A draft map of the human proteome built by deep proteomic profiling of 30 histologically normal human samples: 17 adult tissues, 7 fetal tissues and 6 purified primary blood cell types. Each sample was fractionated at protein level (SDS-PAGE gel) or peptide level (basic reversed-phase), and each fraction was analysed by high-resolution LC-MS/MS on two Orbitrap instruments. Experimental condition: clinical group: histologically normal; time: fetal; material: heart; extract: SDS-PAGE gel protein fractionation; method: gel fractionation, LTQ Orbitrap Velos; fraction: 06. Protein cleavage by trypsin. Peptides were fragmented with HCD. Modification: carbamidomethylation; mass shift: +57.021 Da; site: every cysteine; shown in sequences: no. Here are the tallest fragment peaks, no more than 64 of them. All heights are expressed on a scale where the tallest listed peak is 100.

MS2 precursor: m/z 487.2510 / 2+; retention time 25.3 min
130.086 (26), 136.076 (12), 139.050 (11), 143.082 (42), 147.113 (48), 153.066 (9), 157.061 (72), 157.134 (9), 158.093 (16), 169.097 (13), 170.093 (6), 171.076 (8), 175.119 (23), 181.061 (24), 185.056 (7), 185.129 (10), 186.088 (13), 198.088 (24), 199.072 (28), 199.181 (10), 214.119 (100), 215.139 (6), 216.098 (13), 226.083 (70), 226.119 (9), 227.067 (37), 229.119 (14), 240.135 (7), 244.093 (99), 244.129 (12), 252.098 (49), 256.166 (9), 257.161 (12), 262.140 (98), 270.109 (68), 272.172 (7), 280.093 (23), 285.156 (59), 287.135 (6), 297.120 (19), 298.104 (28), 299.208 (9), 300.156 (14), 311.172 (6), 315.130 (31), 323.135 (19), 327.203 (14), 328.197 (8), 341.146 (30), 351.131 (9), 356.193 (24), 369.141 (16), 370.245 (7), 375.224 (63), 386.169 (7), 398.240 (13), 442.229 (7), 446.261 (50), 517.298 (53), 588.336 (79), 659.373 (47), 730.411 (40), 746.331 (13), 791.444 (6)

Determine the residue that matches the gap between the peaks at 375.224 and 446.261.
The spacing comes out at 71.037. That corresponds to alanine (A), residue mass 71.037.

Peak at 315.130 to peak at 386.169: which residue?
That is a gap of 71.039, so it matches alanine (A) (residue mass 71.037).

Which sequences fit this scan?
(ac)-SNAAAAALDK 99%

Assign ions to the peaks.
* 214.119 = int(AAA)
* 244.093 = b2
* 262.140 = y2
* 588.336 = y6
* 226.083 = b2-H2O
* 375.224 = y3
* 285.156 = int(AAAA)
* 517.298 = y5
* 446.261 = y4
* 147.113 = y1
* 659.373 = y7
* 143.082 = int(AA)
* 730.411 = y8
* 227.067 = b2-NH3
* 315.130 = b3
* 298.104 = b3-NH3
* 130.086 = y1-NH3
* 297.120 = b3-H2O
* 158.093 = int(NA-CO)
* 369.141 = b4-NH3
* 300.156 = int(ALD)
* 229.119 = int(LD)
* 327.203 = int(AAAL)
* 186.088 = int(NA)
* 216.098 = a2
* 244.129 = y2-H2O
* 185.129 = int(AL)
* 256.166 = int(AAL)
* 157.134 = int(AL-CO)
* 386.169 = b4
* 287.135 = a3

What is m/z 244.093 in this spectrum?
That's b2 at m/z 244.093, in other words the first 2 residues (SN), charge 1+.

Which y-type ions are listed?
y1, y2, y3, y4, y5, y6, y7 and y8.